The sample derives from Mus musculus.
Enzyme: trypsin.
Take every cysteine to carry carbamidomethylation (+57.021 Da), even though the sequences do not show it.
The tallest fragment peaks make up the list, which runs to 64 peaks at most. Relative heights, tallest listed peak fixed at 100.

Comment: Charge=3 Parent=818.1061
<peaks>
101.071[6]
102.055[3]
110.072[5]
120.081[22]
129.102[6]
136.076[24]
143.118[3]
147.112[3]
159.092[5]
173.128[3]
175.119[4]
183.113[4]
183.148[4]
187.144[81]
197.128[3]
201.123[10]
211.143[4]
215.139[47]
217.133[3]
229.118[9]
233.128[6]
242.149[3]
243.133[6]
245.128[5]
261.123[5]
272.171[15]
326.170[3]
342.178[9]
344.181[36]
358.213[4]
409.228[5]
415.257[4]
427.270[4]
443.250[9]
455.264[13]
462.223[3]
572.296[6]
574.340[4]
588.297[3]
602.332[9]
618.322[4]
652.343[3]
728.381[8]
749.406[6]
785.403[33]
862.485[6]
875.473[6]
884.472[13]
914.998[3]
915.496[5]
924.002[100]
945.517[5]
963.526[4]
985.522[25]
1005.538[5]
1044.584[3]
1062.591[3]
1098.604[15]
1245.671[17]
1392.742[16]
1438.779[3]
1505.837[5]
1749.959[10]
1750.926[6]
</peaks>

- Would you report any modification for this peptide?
  No modification to report.

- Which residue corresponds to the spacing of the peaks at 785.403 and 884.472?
  gap=99.069; residue=valine (V); residue mass=99.068

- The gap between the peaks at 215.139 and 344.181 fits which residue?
  The spacing comes out at 129.042. That corresponds to glutamate (E), residue mass 129.043.

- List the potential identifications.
  TLEVYPPFLFFLTVGGVYHPR
Estimated probability: 0.99

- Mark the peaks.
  [(102.055, "E immonium"), (110.072, "H immonium"), (120.081, "F immonium"), (136.076, "Y immonium"), (173.128, "internal TV-CO"), (175.119, "y1"), (183.113, "internal TV-H2O"), (187.144, "a2"), (197.128, "b2-H2O"), (201.123, "internal TV"), (215.139, "b2"), (217.133, "internal PF-CO"), (229.118, "internal EV"), (233.128, "internal YP-CO"), (243.133, "internal LE"), (245.128, "internal PF"), (261.123, "internal YP"), (272.171, "y2"), (326.170, "b3-H2O"), (342.178, "internal PPF"), (344.181, "b3"), (358.213, "internal PFL"), (409.228, "y3"), (415.257, "a4"), (443.250, "b4"), (455.264, "internal PPFL"), (572.296, "y4"), (588.297, "b5-H2O"), (602.332, "internal PPFLF"), (728.381, "y6"), (749.406, "internal PPFLFF"), (785.403, "y7"), (875.473, "y15 2+"), (884.472, "y8"), (914.998, "y16-H2O 2+"), (915.496, "y16-NH3 2+"), (924.002, "y16 2+"), (985.522, "y9"), (1005.538, "y17 2+"), (1098.604, "y10"), (1245.671, "y11"), (1392.742, "y12"), (1505.837, "y13"), (1749.959, "y15")]

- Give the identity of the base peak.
  m/z: 924.002 | Ion: y16 2+ | Description: the last 16 residues (PPFLFFLTVGGVYHPR), charge 2+

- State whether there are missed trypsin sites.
  It has none.